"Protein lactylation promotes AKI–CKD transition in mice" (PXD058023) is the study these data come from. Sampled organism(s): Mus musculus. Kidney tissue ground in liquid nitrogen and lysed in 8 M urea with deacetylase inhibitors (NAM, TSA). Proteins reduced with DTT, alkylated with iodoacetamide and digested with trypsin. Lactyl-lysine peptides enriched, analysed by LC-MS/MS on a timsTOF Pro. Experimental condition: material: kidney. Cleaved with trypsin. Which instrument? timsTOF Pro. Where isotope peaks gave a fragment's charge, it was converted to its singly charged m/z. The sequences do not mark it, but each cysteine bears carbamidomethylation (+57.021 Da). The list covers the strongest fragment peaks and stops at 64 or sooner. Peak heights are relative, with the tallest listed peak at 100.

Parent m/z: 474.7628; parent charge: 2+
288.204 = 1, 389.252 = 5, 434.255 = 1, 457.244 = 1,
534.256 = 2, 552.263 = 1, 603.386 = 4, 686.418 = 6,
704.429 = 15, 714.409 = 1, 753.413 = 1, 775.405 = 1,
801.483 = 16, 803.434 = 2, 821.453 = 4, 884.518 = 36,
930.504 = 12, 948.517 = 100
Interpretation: M[Oxidation]PTK[hydroxyisobutyryl]TLR (fairly high)
Mods: oxidation on M1 and hydroxyisobutyrylation on K4 | Chemical formula: C40H73N11O13S | Calculated mass: 947.5110 Da | Precursor mass error: +0.0 ppm | Explained intensity: 70% | Bonds covered: 5 of 6 | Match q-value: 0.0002 | From protein: Small ribosomal subunit protein uS10 (Rps20, P60867) | Position in protein: 56-62 | Organism: Mus musculus
Interpreted peaks:
948.517 precursor
801.483 y6
704.429 y5
686.418 y5-H2O
389.252 y3
603.386 y4
288.204 y2